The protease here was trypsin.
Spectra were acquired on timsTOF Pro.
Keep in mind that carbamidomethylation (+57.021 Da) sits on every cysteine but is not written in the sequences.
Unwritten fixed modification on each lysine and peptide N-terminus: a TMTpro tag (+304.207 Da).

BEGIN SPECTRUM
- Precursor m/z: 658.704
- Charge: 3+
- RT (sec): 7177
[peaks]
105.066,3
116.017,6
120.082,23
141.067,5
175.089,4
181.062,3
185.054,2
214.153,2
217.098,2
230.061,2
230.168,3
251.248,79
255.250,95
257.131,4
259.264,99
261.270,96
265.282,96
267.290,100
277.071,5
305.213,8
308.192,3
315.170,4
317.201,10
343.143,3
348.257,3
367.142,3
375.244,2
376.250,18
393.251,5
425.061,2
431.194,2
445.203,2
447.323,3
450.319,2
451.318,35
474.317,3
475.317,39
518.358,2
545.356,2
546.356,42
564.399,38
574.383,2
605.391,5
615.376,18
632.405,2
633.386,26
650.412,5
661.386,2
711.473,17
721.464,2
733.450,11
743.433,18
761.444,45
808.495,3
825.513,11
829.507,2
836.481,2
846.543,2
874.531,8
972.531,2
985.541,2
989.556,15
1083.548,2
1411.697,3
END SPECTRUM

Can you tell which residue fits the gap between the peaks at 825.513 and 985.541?
The spacing comes out at 160.028. That corresponds to cysteine (C) with carbamidomethylation, residue mass 160.031.

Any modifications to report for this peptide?
No modifications to list.

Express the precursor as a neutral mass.
It comes to 1973.090 Da, via (m/z − 1.00728) × 3.

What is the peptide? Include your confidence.
  AVASQLDCNFLK - 99%

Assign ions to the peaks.
761.444  b5
546.356  b3
475.317  b2
564.399  y2
451.318  y1
633.386  b4
120.082  imm(F)
615.376  b4-H2O
743.433  b5-H2O
376.250  b1
711.473  y3
989.556  b7
733.450  a5
825.513  y4
305.213  tag ion
874.531  b6
605.391  a4
348.257  a1
447.323  a2
1083.548  y6-NH3
985.541  y5
972.531  b7-NH3
518.358  a3

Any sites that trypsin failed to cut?
Missed cleavages: none.

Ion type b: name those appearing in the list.
b1, b2, b3, b4, b5, b6 and b7.

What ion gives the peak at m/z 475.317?
m/z 475.317 is assigned as b2, that is, the first 2 residues (AV), charge 1+.